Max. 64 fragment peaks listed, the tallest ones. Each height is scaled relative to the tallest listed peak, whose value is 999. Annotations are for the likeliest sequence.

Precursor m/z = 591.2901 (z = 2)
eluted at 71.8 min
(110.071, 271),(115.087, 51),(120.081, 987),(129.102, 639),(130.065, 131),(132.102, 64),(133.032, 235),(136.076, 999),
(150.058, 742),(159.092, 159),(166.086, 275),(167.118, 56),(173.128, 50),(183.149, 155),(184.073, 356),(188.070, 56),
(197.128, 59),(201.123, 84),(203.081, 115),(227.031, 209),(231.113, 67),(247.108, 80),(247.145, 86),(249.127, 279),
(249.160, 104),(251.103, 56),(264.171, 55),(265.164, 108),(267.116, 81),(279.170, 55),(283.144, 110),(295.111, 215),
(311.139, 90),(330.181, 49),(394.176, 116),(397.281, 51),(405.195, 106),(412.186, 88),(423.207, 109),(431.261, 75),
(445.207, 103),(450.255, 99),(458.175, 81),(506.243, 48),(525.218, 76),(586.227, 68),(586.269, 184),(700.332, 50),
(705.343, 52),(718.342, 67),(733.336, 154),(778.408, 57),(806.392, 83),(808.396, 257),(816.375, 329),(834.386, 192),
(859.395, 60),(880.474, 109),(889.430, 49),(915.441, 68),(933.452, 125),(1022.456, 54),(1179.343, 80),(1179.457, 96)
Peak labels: 150.058 y1 +M, 249.127 y2 +V, 423.207 b3 +KYM, 586.269 b4 +Y, 733.336 b5 +F, 834.386 b6 +T, 933.452 b7 +V, 405.195 b3-H2O, 816.375 b6-H2O, 915.441 b7-H2O, 264.171 a2, 705.343 a5, 806.392 a6, 173.128 internal TV-CO, 201.123 internal TV, 267.116 internal YM-CO, 283.144 internal YF-CO, 295.111 internal YM, 311.139 internal YF, 394.176 internal YFT-H2O, 412.186 internal YFT, 458.175 internal YMY, 120.081 imm F, 136.076 imm Y
Rank 1: KYMYFTVVM (confident, 99%)
Mods: none
Calculated mass: 1180.5661 Da
Mass error: -0.4 ppm
Share of listed intensity explained: 53%
Species: Homo sapiens
Neutral mass: 1180.566 Da

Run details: The sample was sourced from Homo sapiens. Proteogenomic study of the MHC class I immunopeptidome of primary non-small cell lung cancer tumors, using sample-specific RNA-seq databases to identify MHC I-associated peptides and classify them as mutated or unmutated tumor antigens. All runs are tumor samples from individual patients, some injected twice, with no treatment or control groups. The sample: material: lung tumor tissue; clinical group: non-small cell lung carcinoma; extract: MHC class I immunoprecipitation (W6/32), eluted peptides. Enzyme: none (no digestion step). Data were collected on orbitrap.